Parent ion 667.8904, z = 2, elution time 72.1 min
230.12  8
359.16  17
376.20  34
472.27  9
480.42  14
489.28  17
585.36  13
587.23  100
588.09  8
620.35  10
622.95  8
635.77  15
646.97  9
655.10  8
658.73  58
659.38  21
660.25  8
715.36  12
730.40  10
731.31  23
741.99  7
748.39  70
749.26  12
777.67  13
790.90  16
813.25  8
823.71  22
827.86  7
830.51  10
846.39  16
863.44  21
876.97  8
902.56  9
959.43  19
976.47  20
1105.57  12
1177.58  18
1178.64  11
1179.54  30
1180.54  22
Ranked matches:
1. [TMT6plex]-EIDQMIK[TMT6plex] (very high, 99%)
Molecular formula: C53[13C]8H105N11[15N]2O17S
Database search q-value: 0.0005
Matched peaks: [(359.16, "b1"), (376.20, "y1"), (472.27, "b2"), (489.28, "y2"), (587.23, "b3"), (588.09, "b3 iso1"), (620.35, "y3"), (658.73, "precursor-H2O++"), (715.36, "b4"), (730.40, "y4-H2O"), (731.31, "y4-NH3"), (748.39, "y4"), (749.26, "y4 iso1"), (846.39, "b5"), (863.44, "y5"), (959.43, "b6"), (976.47, "y6")]

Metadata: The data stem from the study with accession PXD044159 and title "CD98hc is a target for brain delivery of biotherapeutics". Organism of origin: Homo sapiens. Peptides were generated by digestion with trypsin. Which instrument and fragmentation? Orbitrap Fusion and CID. The fragment scans are low resolution (about ±0.5 m/z).